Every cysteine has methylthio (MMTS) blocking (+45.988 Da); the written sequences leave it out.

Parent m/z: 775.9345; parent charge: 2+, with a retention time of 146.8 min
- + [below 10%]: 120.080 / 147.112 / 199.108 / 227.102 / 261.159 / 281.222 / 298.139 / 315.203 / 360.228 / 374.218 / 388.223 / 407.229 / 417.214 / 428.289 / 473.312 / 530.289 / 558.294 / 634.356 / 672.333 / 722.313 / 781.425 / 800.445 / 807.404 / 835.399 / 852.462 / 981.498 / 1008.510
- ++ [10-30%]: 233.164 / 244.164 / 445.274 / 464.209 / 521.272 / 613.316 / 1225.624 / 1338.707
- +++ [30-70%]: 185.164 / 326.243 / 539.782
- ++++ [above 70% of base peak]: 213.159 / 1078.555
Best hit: LVLFPEAFIGGYPK, 99%
Mods: none; Calculated mass: 1549.8545 Da; Precursor mass error: -0.0 ppm; Share of listed intensity explained: 88%; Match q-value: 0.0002; Organism: Heligmosomoides polygyrus; Measured neutral mass: 1549.854 Da; Residues the ladder does not order: L1-V2
Fragment annotation: 120.080 (imm(F)) | 147.112 (y1) | 185.164 (a2) | 199.108 (int(PE-CO)) | 213.159 (b2) | 227.102 (int(PE)) | 233.164 (int(LF-CO)) | 244.164 (y2) | 261.159 (int(LF)) | 298.139 (int(PEA)) | 326.243 (b3) | 360.228 (int(VLF)) | 407.229 (y3) | 473.312 (b4) | 521.272 (y5) | 539.782 (y10++) | 558.294 (int(PEAFI)) | 613.316 (y11++) | 634.356 (y6) | 781.425 (y7) | 852.462 (y8) | 981.498 (y9) | 1078.555 (y10) | 1225.624 (y11) | 1338.707 (y12)

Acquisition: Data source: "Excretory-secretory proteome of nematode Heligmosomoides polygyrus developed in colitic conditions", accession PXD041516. Species of origin: Heligmosomoides polygyrus bakeri. Conditions of this sample: material: excretory-secretory products; time: L4 stage (6 days post infection). Enzymatic digestion was performed using trypsin. The mass spectrometer used for acquisition was LTQ Orbitrap Elite.